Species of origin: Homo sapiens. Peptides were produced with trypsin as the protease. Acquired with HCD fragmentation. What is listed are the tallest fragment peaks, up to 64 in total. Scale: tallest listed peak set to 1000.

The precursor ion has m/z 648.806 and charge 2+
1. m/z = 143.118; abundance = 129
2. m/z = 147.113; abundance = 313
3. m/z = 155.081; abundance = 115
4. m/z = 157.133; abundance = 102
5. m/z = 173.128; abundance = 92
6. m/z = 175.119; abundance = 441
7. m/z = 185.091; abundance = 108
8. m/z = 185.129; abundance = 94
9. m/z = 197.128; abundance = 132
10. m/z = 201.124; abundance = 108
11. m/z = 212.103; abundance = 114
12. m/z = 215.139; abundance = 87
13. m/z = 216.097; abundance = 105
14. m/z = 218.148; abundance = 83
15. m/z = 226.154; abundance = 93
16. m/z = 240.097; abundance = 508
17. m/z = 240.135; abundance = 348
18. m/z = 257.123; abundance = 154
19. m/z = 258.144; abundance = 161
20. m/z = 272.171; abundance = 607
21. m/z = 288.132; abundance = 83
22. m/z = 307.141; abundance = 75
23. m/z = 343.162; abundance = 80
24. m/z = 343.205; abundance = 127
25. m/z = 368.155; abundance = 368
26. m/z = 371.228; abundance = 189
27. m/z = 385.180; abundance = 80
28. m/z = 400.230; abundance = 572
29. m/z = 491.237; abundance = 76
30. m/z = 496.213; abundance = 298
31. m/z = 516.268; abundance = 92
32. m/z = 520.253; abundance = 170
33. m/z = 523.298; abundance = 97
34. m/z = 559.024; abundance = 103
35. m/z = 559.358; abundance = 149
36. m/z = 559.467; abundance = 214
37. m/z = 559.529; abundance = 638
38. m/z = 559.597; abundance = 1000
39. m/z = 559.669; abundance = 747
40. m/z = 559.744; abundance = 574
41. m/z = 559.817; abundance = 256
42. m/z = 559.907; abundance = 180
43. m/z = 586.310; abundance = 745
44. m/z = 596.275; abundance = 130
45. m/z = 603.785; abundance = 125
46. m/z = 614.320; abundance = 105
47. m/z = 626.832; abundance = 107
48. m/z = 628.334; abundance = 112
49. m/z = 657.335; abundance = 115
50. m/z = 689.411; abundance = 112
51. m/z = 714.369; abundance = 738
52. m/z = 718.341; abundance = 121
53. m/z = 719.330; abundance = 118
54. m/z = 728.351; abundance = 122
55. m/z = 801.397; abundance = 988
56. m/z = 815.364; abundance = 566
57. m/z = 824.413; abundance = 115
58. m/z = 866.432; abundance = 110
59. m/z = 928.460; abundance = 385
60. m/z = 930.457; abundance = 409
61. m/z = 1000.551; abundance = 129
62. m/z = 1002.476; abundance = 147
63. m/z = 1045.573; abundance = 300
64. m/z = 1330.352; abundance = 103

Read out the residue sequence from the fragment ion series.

Precursor (2+) at m/z 648.806: neutral mass 1295.597 Da.

y ladder (C-terminus first), start = water + proton (19.018):
y1 175.119: +156.101 = R
y2 272.171: +97.052 = P
y3 343.205: +71.034 = A
y4 400.230: +57.025 = G
y5 586.310: +186.080 = W
y? 714.369: +128.059 = a gap (could be Q, or A + G, in either order)
y? 801.397: +87.028 = S
Mass difference, last y ion to MH+: 495.21 = a stretch that the mass alone does not identify

b series | from N-terminus | start H+ (1.007):
b? 240.097: +239.090 = a stretch that the mass alone does not identify
b? 368.155: +128.058 = Q
b? 496.213: +128.058 = Q

These singly charged ions give only part of the sequence: [gap 239.090]QQS[gap 128.059]WGAPR.

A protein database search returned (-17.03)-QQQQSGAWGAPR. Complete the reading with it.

- (-17.03)-QQ: calculated 239.091, observed 239.090
- GA: calculated 128.059, observed 128.059
Its calculated mass is 1295.601 Da, and the precursor gives 1295.597.

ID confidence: very high
Interpreted peaks:
175.12 y1
212.10 a2
216.10 int. SGA
240.10 b2
272.17 y2
343.21 y3
368.16 b3
385.18 int. QQQ
400.23 y4
496.21 b4
520.25 y10-H2O^2+
586.31 y5
714.37 y7
801.40 y8